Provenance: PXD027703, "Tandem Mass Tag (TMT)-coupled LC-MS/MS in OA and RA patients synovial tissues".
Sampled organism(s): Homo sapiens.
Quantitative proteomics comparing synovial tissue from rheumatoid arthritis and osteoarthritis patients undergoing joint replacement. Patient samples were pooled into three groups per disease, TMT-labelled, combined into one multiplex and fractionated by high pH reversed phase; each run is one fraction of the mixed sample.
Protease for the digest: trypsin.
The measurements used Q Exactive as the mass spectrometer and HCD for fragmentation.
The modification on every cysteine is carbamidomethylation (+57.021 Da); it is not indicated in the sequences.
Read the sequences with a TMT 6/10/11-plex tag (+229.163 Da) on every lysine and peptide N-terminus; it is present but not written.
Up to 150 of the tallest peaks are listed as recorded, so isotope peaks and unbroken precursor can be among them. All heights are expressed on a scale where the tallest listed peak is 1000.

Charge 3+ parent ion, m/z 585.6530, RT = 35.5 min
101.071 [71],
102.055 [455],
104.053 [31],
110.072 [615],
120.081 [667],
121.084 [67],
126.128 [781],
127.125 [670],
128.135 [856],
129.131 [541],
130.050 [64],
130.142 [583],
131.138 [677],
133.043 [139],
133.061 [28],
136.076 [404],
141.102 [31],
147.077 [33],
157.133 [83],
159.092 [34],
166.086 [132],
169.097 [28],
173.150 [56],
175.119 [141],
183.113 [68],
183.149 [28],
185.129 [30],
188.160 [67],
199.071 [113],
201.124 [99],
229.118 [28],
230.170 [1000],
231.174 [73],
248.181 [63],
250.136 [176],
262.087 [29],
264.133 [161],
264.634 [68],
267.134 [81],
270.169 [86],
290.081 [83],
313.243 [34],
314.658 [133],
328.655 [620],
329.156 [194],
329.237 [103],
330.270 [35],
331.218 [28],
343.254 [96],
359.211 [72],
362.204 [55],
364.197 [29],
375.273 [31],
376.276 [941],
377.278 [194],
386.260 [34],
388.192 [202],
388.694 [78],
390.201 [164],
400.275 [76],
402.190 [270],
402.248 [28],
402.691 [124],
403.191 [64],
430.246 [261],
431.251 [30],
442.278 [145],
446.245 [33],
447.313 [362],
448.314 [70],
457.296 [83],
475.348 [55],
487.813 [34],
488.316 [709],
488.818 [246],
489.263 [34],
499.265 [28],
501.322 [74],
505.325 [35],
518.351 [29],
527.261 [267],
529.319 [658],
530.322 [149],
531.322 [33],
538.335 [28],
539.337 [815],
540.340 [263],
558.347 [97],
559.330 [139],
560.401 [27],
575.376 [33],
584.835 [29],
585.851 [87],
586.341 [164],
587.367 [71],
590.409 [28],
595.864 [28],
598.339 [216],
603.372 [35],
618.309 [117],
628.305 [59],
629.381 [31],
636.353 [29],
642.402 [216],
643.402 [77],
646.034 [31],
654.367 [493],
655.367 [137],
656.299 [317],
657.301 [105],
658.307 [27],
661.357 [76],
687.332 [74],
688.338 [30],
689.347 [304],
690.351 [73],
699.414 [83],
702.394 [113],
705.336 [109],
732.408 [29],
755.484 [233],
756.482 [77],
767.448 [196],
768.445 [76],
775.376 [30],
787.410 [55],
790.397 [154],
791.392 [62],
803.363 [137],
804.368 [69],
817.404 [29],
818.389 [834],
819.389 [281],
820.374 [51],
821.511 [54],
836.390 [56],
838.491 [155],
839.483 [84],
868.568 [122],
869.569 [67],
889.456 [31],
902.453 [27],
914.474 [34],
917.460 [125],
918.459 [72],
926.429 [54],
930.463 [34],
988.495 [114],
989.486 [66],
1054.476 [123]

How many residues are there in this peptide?
11 residues long.

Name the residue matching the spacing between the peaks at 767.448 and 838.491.
It works out to 71.043, which fits alanine (A) (residue mass 71.037).

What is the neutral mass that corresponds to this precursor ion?
1753.937 Da, which is the difference m/z − 1.00728 multiplied by 3.

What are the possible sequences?
EAVCEVALDYK
Estimated probability: 99%

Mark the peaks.
102.055 = immonium E; 126.128 = reporter ion; 127.125 = reporter ion; 128.135 = reporter ion; 129.131 = reporter ion; 130.142 = reporter ion; 131.138 = reporter ion; 133.043 = immonium C(cam); 136.076 = immonium Y; 230.170 = whole tag; 231.174 = whole tag M+1; 270.169 = y2++; 331.218 = a1+; 359.211 = b1+; 376.276 = y1+; 377.278 = y1+ M+1; 402.248 = a2+; 430.246 = b2+; 431.251 = b2+ M+1; 501.322 = a3+; 529.319 = b3+; 530.322 = b3+ M+1; 531.322 = b3+ M+2; 539.337 = y2+; 540.340 = y2+ M+1; 636.353 = y3-H2O+; 654.367 = y3+; 655.367 = y3+ M+1; 661.357 = a4+; 689.347 = b4+; 690.351 = b4+ M+1; 767.448 = y4+; 768.445 = y4+ M+1; 790.397 = a5+; 818.389 = b5+; 819.389 = b5+ M+1; 838.491 = y5+; 917.460 = b6+; 918.459 = b6+ M+1; 988.495 = b7+

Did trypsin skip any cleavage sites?
Count: 0.

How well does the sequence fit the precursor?
Calculated m/z 585.6515 implies an error of +2.6 ppm.

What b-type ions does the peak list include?
b1, b2, b3, b4, b5, b6 and b7.

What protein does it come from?
Spectrin beta chain, non-erythrocytic 1 (SPTBN1, Q01082), residues 2259 to 2269.